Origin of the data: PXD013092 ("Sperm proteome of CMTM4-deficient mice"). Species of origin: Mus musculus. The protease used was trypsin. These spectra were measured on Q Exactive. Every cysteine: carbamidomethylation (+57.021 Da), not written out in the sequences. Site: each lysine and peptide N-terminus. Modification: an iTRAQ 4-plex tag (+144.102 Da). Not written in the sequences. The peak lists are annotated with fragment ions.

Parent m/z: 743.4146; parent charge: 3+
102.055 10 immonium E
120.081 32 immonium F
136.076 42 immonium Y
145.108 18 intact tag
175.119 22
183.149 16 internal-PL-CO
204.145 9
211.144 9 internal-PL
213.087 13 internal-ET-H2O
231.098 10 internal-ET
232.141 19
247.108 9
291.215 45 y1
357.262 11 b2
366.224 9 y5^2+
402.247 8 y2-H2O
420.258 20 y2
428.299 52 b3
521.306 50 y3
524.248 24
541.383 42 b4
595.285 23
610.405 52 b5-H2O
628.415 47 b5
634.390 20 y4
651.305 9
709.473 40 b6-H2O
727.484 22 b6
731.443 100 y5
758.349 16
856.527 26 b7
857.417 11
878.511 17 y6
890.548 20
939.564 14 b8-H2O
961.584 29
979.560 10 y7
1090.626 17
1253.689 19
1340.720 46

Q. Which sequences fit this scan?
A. VLALSVETEYTFPLTEK [0.99]

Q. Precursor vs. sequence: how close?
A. Against the calculated m/z of 743.4150, the error is -0.5 ppm.

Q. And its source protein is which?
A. Large ribosomal subunit protein uL10 (Rplp0, P14869), residues 248 to 264.

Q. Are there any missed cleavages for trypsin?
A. Missed sites: 0.